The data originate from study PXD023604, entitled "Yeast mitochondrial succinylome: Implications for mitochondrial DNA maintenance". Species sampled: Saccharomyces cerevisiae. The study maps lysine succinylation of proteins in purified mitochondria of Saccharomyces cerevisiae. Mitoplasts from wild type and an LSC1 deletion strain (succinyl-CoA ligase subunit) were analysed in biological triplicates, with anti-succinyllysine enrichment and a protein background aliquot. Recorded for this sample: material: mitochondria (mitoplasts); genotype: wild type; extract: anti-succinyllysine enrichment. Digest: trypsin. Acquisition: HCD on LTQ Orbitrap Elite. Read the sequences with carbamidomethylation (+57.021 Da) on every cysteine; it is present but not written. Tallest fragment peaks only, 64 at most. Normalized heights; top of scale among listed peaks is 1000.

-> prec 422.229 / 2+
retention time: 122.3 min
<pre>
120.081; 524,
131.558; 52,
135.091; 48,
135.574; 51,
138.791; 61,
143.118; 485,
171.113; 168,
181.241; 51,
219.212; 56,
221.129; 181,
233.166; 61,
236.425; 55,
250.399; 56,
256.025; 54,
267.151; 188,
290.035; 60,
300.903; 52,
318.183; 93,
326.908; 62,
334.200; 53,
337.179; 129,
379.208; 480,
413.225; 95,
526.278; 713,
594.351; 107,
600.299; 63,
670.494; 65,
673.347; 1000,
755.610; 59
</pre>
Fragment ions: [(379.208, "y3 +GFR"), (526.278, "y4 +F"), (673.347, "y5 +F"), (337.179, "y5++"), (171.113, "b2 +GL"), (318.183, "b3 +F"), (143.118, "a2"), (413.225, "precursor-H2O++"), (120.081, "imm(F)")]
Leading candidate: GLFFGFR (confidence 85%)
Molecular formula: C43H58N10O8
Calculated mass: 842.4439 Da
Backbone bonds with an ion: 3 of 6
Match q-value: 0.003
Protein: ATP synthase subunit e, mitochondrial (TIM11, P81449)
Order taken from the database: G1-L2, G5-R7